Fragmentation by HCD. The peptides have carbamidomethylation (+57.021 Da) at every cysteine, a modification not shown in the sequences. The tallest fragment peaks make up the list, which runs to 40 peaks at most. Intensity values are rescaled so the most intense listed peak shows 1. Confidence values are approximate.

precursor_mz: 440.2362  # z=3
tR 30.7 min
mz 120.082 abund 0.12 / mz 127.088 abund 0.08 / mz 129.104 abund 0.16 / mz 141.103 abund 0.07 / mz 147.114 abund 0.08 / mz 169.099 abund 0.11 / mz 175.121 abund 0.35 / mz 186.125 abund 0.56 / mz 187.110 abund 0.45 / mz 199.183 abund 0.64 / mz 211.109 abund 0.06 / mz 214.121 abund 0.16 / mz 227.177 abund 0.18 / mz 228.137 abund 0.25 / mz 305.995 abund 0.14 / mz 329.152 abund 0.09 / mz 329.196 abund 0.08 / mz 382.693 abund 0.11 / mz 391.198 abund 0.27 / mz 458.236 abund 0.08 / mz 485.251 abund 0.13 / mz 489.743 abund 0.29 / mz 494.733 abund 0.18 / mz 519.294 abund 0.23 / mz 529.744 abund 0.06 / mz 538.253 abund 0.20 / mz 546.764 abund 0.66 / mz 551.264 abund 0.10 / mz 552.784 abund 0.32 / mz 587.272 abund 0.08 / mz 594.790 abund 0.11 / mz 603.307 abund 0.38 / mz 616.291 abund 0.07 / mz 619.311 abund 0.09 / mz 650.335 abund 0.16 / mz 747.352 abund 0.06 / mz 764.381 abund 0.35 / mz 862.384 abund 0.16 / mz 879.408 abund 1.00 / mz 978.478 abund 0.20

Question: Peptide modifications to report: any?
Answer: No reportable modification.

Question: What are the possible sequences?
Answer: ILNVDNMKQMI (confidence 0.99)

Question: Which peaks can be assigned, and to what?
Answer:
y3 +QMI: 391.198
y4 +K: 519.294
y5 +M: 650.335
y6 +N: 764.381
y6 2+: 382.693
y7 +D: 879.408
y8 +V: 978.478
y8 2+: 489.743
y9 2+ +N: 546.764
y10 2+ +L: 603.307
b2 +IL: 227.177
y6-NH3: 747.352
y7-NH3: 862.384
y9-NH3 2+: 538.253
y10-NH3 2+: 594.790
a2: 199.183
internal NV-CO: 186.125
internal NV: 214.121
internal LN: 228.137

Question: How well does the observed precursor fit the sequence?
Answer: The calculated m/z comes out at 440.2334, for an error of +6.3 ppm.